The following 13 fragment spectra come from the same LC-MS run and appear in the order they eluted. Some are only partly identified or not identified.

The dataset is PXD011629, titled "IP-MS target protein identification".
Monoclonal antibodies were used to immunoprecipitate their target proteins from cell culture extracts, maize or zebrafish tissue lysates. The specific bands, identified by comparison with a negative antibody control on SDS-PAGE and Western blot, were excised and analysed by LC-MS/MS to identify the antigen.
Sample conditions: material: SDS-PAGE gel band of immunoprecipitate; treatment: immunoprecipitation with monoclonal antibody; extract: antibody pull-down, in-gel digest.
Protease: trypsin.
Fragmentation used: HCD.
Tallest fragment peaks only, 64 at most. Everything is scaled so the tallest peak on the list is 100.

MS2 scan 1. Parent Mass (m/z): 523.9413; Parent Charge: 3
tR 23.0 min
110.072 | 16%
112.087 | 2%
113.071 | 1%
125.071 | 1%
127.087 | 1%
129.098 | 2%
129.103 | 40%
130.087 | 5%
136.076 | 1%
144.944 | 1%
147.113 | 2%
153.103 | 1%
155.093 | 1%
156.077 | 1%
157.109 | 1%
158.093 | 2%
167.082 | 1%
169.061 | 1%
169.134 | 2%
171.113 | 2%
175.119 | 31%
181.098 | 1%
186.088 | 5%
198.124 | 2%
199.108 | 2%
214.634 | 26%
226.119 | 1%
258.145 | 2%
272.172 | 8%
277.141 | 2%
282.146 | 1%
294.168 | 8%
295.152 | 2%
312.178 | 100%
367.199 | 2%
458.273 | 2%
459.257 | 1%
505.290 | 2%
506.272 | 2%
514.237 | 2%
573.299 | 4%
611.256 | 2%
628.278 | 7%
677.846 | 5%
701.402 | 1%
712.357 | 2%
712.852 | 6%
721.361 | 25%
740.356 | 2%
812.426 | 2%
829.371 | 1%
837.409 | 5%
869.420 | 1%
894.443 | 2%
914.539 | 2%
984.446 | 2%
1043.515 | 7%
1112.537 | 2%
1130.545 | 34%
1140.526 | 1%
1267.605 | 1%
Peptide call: KSTLRDQINSDHR (0.99)
PTMs: none | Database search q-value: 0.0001
Marked peaks:
110.07: immonium H
112.09: immonium R-17
157.11: y1-18
158.09: y1-17
175.12: y1
198.12: b2-18
199.11: b2-17
294.17: y2-18
295.15: y2-17
312.18: y2
458.27: int. STLR
514.24: y4
611.26: y5-17
628.28: y5
677.85: y11(2+)
701.40: b6
712.36: y12-18(2+)
712.85: y12-17(2+)
721.36: y12(2+)
812.43: b7-17
869.42: y7
984.45: y8

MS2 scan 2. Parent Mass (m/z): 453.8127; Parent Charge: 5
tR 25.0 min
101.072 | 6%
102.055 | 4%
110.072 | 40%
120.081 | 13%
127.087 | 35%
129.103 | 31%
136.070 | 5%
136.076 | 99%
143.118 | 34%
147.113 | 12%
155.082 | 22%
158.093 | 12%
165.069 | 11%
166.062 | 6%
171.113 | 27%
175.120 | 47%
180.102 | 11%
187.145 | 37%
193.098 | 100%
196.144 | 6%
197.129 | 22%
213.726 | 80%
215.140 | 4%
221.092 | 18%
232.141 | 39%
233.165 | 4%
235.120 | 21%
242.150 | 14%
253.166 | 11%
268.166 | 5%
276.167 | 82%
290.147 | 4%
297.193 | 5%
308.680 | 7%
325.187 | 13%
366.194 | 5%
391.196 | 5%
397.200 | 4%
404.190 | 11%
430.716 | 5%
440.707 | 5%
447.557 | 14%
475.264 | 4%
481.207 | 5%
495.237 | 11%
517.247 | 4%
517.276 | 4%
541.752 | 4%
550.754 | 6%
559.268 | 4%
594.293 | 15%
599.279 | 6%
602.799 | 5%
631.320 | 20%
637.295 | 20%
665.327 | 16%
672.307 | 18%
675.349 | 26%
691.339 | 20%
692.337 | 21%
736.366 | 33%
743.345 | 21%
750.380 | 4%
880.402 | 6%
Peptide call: GYLGPPHQGPPM(ox)HHASGHDTR (0.90)
PTMs: oxidation on M12 | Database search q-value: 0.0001
Marked peaks:
101.07: immonium Q
110.07: immonium H
136.08: immonium Y
158.09: y1-17
175.12: y1
193.10: a2
221.09: b2
268.17: int. LGP
276.17: y2
391.20: b4
440.71: y8(2+)
672.31: y6
743.35: y7
880.40: y8

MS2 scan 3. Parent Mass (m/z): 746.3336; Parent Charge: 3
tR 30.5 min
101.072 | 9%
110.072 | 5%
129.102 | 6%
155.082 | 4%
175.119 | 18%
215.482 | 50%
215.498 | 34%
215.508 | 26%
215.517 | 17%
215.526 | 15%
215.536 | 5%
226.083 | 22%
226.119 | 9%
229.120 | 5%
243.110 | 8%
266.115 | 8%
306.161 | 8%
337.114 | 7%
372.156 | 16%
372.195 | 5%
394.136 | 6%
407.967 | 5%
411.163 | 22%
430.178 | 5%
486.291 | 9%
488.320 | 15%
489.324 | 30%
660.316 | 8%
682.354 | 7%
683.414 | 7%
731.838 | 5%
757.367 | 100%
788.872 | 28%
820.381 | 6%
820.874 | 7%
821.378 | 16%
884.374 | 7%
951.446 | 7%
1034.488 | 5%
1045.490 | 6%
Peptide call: ENQGPAPQGM(ox)IM(ox)GHPPQEMR (0.90)
PTMs: oxidation on M10 and oxidation on M12 | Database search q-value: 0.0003
Marked peaks:
101.07: immonium Q
110.07: immonium H
175.12: y1
226.08: b2-18
226.12: int. GPA
306.16: y2
372.16: b3
411.16: b4-18
430.18: int. PQGM(ox)
660.32: y5
757.37: y6
788.87: y14-64(2+)
820.87: y14(2+)
951.45: y8
1034.49: y9-64

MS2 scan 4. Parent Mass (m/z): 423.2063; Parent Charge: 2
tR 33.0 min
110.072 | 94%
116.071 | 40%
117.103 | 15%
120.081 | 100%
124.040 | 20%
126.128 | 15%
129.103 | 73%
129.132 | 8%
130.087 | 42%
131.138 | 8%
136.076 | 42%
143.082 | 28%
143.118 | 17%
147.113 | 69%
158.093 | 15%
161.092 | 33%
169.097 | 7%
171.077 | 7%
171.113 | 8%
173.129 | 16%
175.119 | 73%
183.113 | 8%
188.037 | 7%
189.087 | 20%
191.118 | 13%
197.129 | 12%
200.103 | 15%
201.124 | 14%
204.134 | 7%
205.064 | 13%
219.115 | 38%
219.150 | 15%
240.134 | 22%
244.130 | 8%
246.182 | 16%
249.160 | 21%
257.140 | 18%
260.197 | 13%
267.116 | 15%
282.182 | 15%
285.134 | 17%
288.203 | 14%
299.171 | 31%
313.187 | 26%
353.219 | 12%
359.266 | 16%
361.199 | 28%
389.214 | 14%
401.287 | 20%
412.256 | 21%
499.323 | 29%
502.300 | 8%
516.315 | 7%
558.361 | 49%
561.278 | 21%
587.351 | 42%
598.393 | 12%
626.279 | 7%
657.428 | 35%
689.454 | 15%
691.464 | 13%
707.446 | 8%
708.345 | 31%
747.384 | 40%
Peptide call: unknown

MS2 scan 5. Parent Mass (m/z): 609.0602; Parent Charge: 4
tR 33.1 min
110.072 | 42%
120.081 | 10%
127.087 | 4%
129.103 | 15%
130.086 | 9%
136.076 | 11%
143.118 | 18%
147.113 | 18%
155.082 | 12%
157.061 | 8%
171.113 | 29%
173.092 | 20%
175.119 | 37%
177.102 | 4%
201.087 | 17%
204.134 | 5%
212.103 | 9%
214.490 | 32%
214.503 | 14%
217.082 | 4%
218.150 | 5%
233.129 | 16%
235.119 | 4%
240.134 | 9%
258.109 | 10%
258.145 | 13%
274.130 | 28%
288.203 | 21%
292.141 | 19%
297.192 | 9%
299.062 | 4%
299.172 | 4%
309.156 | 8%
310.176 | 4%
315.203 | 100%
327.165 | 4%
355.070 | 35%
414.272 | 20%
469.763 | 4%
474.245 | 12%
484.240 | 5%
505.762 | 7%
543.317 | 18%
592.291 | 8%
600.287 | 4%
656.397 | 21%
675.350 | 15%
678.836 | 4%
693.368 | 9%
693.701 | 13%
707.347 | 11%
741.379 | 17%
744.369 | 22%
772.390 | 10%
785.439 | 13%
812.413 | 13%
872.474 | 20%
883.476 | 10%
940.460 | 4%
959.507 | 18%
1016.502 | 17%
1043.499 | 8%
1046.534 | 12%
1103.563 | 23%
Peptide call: GPHPPGGLLGHGPQEM(ox)RGPQEIR (0.90)
PTMs: oxidation on M16 | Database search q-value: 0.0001
Marked peaks:
110.07: immonium H
127.09: a2
155.08: b2
175.12: y1
212.10: int. PGG
274.13: b3-18
288.20: y2
292.14: b3
309.16: int. PPGG
600.29: b7
675.35: y12-64(2+)
678.84: y11(2+)
707.35: y12(2+)
883.48: b10

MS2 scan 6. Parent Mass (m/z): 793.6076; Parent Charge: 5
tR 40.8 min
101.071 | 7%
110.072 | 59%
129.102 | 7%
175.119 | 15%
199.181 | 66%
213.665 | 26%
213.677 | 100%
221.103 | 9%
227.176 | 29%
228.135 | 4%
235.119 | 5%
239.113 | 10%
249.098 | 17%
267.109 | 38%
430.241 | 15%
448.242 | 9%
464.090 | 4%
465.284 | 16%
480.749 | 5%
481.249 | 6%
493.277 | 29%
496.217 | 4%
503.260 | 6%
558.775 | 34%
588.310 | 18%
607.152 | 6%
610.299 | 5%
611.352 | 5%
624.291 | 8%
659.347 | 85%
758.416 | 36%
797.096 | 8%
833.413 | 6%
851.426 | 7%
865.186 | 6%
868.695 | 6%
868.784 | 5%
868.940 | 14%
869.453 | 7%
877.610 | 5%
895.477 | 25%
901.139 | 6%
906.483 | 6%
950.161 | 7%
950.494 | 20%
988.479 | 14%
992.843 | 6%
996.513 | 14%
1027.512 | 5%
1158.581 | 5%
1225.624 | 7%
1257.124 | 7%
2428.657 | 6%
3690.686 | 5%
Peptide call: LIEHPSSSHQMLSEIRPQAIEQVQTQTHVASAPASR (0.90)
PTMs: none | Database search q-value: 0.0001
Marked peaks:
101.07: immonium Q
110.07: immonium H
175.12: y1
199.18: a2
221.10: int. TH-18
227.18: b2
228.14: int. QV
235.12: int. HP
239.11: int. TH
249.10: int. EH-18
267.11: int. EH
430.24: y4
448.24: y9(2+)
465.28: a4
493.28: b4
496.22: int. PSSSH
558.78: b10(2+)
588.31: y6
624.29: b11(2+)
659.35: y7
758.42: y8
833.41: b8-18
851.43: b8
868.78: y24(3+)
895.48: y9
906.48: y25(3+)
950.16: y26(3+)
950.49: y26(3+)+i
988.48: b9
992.84: y27(3+)
996.51: y10
1027.51: b18-17(2+)
1225.62: y12

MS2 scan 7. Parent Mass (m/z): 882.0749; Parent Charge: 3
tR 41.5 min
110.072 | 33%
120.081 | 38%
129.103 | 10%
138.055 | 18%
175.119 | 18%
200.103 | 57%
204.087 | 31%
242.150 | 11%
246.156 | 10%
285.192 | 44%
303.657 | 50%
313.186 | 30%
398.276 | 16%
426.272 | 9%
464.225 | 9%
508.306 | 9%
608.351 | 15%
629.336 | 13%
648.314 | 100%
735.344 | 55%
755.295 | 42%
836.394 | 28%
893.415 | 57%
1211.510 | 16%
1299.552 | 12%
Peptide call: AAGLLGANSASFSQASGNM(ox)GTSPSSMAR (0.90)
PTMs: oxidation on M19 | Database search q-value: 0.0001
Marked peaks:
120.08: immonium F
175.12: y1
200.10: b3
242.15: int. AGL
246.16: y2
285.19: a4
313.19: b4
398.28: a5
426.27: b5
464.23: y4
648.31: y6
735.34: y7
836.39: y8
893.42: y9
1211.51: y12

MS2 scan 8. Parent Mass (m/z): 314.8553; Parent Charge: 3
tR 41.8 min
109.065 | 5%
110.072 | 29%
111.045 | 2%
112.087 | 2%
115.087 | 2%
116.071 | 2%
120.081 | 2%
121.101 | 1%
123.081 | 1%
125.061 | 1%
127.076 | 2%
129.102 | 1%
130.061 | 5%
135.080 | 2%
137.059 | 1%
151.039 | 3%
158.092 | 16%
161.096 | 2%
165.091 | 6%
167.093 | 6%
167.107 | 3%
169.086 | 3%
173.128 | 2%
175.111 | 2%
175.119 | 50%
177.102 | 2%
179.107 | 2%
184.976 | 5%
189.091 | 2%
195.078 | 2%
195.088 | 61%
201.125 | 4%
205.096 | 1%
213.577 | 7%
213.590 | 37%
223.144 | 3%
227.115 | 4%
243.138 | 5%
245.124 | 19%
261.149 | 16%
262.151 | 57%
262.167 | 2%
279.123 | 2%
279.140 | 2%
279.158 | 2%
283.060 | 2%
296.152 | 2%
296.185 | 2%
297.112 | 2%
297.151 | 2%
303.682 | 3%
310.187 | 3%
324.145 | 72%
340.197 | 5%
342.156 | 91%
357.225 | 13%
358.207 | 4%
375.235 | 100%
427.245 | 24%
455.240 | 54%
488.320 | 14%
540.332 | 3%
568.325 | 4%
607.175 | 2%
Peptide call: HGFLILSR (0.99)
PTMs: none | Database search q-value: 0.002
Marked peaks:
110.07: immonium H
112.09: immonium R-17
120.08: immonium F
158.09: y1-17
167.09: a2
173.13: int. LS-28
175.12: y1
177.10: int. GF-28
195.09: b2
201.13: int. LS
205.10: int. GF
245.12: y2-17
262.15: y2
324.15: b3-18
342.16: b3
357.23: y3-18
358.21: y3-17
375.24: y3
427.25: a4
455.24: b4
488.32: y4
540.33: a5
568.33: b5

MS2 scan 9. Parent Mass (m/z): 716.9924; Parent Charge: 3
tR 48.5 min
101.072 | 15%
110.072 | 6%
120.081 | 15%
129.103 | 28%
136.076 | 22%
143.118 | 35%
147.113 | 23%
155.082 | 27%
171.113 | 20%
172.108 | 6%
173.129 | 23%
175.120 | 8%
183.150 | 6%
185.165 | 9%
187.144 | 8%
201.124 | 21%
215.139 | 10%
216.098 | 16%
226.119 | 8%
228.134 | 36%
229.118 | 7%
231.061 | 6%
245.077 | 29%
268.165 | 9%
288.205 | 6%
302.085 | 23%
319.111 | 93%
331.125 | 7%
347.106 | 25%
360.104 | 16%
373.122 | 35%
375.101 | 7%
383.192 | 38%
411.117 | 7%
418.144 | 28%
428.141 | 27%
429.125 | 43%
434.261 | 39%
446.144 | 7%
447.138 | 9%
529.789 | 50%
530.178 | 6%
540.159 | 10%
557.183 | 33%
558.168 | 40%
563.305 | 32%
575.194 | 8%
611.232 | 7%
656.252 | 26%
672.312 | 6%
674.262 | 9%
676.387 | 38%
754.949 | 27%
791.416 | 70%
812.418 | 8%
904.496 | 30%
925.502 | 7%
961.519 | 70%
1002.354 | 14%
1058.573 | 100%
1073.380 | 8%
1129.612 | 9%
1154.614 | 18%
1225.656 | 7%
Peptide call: unidentified

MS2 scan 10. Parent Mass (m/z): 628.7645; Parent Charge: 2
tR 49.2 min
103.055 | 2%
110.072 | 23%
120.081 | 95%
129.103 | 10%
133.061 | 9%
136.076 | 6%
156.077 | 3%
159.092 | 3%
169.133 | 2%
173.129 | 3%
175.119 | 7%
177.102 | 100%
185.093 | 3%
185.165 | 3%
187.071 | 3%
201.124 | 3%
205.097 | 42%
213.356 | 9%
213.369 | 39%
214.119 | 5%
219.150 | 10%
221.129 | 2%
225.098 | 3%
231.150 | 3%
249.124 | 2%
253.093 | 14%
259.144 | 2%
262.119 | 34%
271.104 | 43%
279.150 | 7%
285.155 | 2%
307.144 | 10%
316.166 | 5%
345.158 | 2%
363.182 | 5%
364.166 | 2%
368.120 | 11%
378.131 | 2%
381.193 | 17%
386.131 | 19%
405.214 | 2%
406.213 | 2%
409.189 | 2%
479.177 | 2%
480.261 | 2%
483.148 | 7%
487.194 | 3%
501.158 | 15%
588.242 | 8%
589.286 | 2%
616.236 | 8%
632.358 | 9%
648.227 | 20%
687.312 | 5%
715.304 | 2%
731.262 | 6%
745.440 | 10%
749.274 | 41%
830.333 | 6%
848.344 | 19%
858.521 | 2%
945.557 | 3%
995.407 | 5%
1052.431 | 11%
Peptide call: no peptide assigned

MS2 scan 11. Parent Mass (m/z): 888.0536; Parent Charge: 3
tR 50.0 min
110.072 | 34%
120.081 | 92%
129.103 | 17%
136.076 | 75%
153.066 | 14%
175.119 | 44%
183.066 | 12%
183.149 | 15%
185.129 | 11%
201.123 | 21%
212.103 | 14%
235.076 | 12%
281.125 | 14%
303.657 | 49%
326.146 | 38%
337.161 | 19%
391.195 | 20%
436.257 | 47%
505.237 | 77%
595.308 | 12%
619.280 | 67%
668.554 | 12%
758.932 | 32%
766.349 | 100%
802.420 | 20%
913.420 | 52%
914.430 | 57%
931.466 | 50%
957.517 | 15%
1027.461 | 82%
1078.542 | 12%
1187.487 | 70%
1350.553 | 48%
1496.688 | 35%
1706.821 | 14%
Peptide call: QAHPPTGLEFSM(ox)YC(cam)NFFNNSER (0.99)
PTMs: oxidation on M12 and carbamidomethylation on C14 | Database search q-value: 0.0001
Marked peaks:
110.07: immonium H
120.08: immonium F
136.08: immonium Y
175.12: y1
235.08: int. SM(ox)
337.16: b3
391.20: y3
505.24: y4
595.31: int. PPTGLE
619.28: y5
766.35: y6
802.42: b8
913.42: y7
914.43: b9-17
931.47: b9
1027.46: y8
1078.54: b10
1187.49: y9
1350.55: y10

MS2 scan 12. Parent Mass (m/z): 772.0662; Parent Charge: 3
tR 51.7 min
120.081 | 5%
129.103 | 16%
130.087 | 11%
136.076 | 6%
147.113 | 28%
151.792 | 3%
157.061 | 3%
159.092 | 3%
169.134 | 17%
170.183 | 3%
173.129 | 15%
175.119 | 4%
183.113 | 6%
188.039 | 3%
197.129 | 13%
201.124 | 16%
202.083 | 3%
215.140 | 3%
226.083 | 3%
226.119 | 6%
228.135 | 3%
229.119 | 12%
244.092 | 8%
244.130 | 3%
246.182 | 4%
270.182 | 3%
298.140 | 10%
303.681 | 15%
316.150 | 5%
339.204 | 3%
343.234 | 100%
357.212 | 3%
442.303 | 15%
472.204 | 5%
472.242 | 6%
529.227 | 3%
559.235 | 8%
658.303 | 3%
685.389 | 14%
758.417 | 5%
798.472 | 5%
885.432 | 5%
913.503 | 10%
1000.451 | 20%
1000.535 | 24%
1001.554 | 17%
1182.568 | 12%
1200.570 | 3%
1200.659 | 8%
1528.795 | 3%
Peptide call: unassigned

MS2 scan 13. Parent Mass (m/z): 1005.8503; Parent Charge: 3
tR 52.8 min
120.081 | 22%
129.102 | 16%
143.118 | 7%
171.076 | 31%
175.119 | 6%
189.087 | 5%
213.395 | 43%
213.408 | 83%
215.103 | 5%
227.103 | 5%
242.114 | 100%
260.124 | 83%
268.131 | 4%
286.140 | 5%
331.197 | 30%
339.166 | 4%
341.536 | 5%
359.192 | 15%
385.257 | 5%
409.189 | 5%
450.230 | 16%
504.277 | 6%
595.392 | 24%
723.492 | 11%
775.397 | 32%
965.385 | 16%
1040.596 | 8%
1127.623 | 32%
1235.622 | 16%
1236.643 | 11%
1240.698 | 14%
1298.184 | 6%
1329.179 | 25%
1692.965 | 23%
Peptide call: TSAVPSTSTM(ox)SQEPELLISGMEKPLPLR (0.90)
PTMs: oxidation on M10 | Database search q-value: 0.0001
Marked peaks:
171.08: b2-18
175.12: y1
189.09: b2
227.10: int. EP
242.11: b3-18
260.12: b3
268.13: int. PST-18
286.14: int. PST
331.20: a4
359.19: b4
385.26: y3
595.39: y5
723.49: y6
1040.60: y9
1127.62: y10
1240.70: y11
1329.18: y24(2+)
1692.97: y15